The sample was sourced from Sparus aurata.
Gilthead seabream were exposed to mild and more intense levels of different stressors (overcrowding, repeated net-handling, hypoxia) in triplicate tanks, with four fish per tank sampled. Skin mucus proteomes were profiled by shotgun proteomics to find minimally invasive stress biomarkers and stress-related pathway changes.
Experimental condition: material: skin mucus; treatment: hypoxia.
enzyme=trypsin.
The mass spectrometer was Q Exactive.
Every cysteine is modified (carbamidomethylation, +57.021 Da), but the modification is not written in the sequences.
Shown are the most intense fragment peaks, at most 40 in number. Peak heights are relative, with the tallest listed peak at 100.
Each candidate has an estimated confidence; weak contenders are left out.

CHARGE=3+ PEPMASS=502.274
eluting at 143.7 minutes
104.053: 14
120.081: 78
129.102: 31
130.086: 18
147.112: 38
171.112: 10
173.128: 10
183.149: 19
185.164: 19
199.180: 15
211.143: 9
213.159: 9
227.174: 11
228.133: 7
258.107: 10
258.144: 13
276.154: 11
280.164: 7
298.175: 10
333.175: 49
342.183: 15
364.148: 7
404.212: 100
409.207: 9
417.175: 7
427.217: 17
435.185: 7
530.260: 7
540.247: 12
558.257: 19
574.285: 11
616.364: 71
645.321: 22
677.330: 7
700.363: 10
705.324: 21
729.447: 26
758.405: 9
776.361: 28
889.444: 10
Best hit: MPISEFALLVAGEK (firm)
Formula: C69H113N15O20S; Matched intensity: 95%; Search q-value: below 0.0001; Species: Sparus aurata; Order not shown by the fragments: M1-I3, S4-E5, L9-V10
Peak labels: 147.112 (y_1), 276.154 (y_2), 333.175 (y_3), 404.212 (y_4), 616.364 (y_6), 729.447 (y_7), 342.183 (b_3), 558.257 (b_5), 705.324 (b_6), 776.361 (b_7), 889.444 (b_8), 129.102 (y_1-H2O), 130.086 (y_1-NH3), 258.144 (y_2-H2O), 540.247 (b_5-H2O), 530.260 (a_5), 677.330 (a_6), 171.112 (int VA), 183.149 (int PI-CO), 185.164 (int LV-CO), 199.180 (int LL-CO), 211.143 (int PI), 213.159 (int LV), 227.174 (int LL), 228.133 (int VAG), 258.107 (int AGE), 280.164 (int PIS-H2O), 298.175 (int PIS), 364.148 (int SEF), 427.217 (int PISE), 435.185 (int SEFA), 574.285 (int PISEF), 645.321 (int PISEFA), 104.053 (imm(M)), 120.081 (imm(F))